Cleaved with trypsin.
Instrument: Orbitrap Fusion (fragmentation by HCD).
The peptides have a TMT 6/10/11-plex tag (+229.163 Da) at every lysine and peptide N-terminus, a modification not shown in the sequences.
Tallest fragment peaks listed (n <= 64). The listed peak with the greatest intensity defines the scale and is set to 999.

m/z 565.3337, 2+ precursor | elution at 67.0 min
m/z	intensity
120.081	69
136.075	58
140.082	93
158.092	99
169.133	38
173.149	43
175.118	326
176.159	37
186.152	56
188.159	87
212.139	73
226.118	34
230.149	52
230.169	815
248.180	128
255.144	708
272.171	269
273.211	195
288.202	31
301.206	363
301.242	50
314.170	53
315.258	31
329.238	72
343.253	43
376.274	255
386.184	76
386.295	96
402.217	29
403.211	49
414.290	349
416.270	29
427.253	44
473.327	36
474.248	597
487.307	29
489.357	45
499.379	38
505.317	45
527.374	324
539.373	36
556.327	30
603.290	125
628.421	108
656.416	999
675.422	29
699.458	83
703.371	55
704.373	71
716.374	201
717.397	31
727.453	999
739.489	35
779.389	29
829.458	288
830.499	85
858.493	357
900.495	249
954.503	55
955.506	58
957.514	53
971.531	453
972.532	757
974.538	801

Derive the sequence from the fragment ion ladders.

Precursor: m/z 565.3337; charge: 2+; neutral mass: 1128.653 Da.

y ions in order from the C-terminus, measured from water plus a proton (19.018):
y1 175.118: +156.100 = R
y2 272.171: +97.053 = P
y3 403.211: +131.040 = M
y4 474.248: +71.037 = A
y5 603.290: +129.042 = E
y6 716.374: +113.084 = L/I
y7 829.458: +113.084 = L/I
Gap from the last y ion to MH+: 300.20 = A with the terminal +229.16

b series, read from the N-terminus, beginning at a proton (1.007):
b1 301.206: +300.199 = A with the terminal +229.16
b2 414.290: +113.084 = L/I
b3 527.374: +113.084 = L/I
b4 656.416: +129.042 = E
b5 727.453: +71.037 = A
b6 858.493: +131.040 = M
From the last b ion up to MH+ less water: 253.16 = possibly P + R

Peptide matched to the spectrum: ALLEAMPR, computed mass 1128.653 Da. These steps cannot tell L from I.

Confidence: 0.99
Assigned peaks: 175.118 y1, 272.171 y2, 403.211 y3, 474.248 y4, 603.290 y5, 716.374 y6, 829.458 y7, 301.206 b1, 414.290 b2, 527.374 b3, 656.416 b4, 727.453 b5, 858.493 b6, 158.092 y1-NH3, 255.144 y2-NH3, 386.184 y3-NH3, 273.211 a1, 386.295 a2, 499.379 a3, 628.421 a4, 699.458 a5, 830.499 a6, 556.327 precursor-H2O++, 314.170 internal LEA, 427.253 internal LLEA, 230.169 tag ion